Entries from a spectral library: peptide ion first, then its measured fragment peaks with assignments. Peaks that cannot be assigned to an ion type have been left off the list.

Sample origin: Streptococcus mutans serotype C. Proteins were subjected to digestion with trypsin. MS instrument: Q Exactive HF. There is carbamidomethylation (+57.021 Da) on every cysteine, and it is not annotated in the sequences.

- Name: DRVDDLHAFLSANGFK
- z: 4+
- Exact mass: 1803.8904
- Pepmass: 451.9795
(129.102, 38) = y1-H2O+
(130.086, 33) = y1-NH3+
(147.113, 32) = y1+
(351.202, 13) = y3+
(426.203, 94) = b7++
(448.221, 27) = y4-NH3+
(461.721, 100) = b8++
(465.244, 39) = y4+
(535.255, 24) = b9++
(536.278, 24) = y5+
(601.256, 50) = b5+
(626.310, 8) = b11-H2O++
(714.340, 91) = b6+
(851.404, 11) = b7+
END
Match confidence: 0.99

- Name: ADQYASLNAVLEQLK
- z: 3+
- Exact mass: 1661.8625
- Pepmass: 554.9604
(129.102, 18) = y1-H2O+
(130.086, 14) = y1-NH3+
(136.075, 20) = imm Y
(147.113, 19) = y1+
(159.077, 11) = a2+
(173.129, 12) = internal SL-CO
(185.165, 5) = internal VL-CO
(187.071, 13) = b2+
(201.123, 6) = internal SL
(213.161, 4) = internal VL
(228.134, 4) = internal LN
(240.097, 5) = internal EQ-H2O
(243.135, 12) = internal LE
(244.092, 6) = internal DQ
(258.109, 6) = internal EQ
(260.197, 18) = y2+
(264.135, 4) = internal QY-CO
(285.156, 6) = internal NAV
(292.130, 4) = internal QY
(315.129, 19) = b3+
(315.167, 4) = internal SLN
(370.246, 10) = y3-H2O+
(388.255, 14) = y3+
(478.188, 4) = b4+
(499.287, 14) = y4-H2O+
(517.296, 25) = y4+
(549.227, 5) = b5+
(618.255, 4) = b6-H2O+
(630.381, 100) = y5+
(636.260, 5) = b6+
(729.448, 32) = y6+
(800.495, 18) = y7+
(863.392, 3) = b8+
(914.520, 7) = y8+
(934.417, 6) = b9+
END
Match confidence: 0.99

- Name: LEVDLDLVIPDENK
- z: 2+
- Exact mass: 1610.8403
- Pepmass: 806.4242
(129.103, 33) = y1-H2O+
(147.113, 8) = y1+
(201.124, 6) = internal EV-CO
(213.087, 7) = internal PD
(213.160, 7) = internal LV
(215.139, 28) = a2+
(229.117, 9) = internal EV
(243.133, 53) = b2+
(261.155, 18) = y2+
(342.129, 8) = internal PDE
(342.201, 10) = b3+
(344.142, 9) = internal EVD
(390.198, 6) = y3+
(441.272, 6) = internal LDLV
(457.230, 19) = b4+
(602.276, 100) = y5+
(715.357, 30) = y6+
(927.505, 10) = y8+
(1042.538, 10) = y9+
END
Match confidence: 0.99

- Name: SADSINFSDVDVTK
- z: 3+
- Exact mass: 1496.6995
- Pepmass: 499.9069
(120.081, 100) = imm F
(129.102, 31) = y1-H2O+
(130.087, 5) = y1-NH3+
(131.081, 29) = a2+
(147.112, 15) = y1+
(159.076, 22) = b2+
(175.072, 4) = internal DS-CO
(187.108, 6) = internal DV-CO
(201.123, 9) = internal SI
(203.066, 5) = internal DS
(215.103, 6) = internal DV
(248.161, 20) = y2+
(330.128, 7) = internal DVD
(343.124, 16) = b4-H2O+
(347.229, 6) = y3+
(361.136, 8) = b4+
(462.256, 21) = y4+
(561.325, 16) = y5+
(676.350, 21) = y6+
(763.381, 22) = y7+
END
Match confidence: 0.99